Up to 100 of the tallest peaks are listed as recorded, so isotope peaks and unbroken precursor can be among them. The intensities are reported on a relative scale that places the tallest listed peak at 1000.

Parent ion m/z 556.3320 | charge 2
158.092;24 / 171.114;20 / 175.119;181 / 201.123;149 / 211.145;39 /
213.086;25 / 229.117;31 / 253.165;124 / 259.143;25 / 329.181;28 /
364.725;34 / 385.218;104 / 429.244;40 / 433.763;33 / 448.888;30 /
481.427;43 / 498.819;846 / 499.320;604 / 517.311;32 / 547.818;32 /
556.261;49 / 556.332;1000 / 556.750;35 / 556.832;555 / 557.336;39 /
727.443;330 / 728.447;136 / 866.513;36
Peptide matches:
  DIRPLGAITR	near certain
PTMs: none; Error: -1.3 ppm; Matched intensity: 91%; Bond coverage: 5 of 9; Observed mass: 1110.649 Da; Order taken from the database: P4-L5, G6-T9
Ion assignments: 556.332 precursor²⁺, 498.819 y9²⁺, 499.320 y9²⁺ isotope, 556.832 precursor²⁺ isotope, 727.443 y7, 175.119 y1, 201.123 a2, 728.447 y7 isotope, 385.218 b3, 557.336 precursor²⁺ 2nd isotope, 211.145 PL internal, 866.513 y8-NH3, 433.763 y8-NH3²⁺, 547.818 precursor-NH3²⁺, 517.311 y5, 229.117 b2, 259.143 y2-NH3, 158.092 y1-NH3, 171.114 LG internal

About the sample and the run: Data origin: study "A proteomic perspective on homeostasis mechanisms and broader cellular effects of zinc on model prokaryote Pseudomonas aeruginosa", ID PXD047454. The sample analysed here came from Pseudomonas aeruginosa PAO1. The sample: material: cells; medium: M9 minimal medium; time: 16 h (mid-log phase). Proteolysis was carried out with trypsin. Instrument of acquisition: Q Exactive.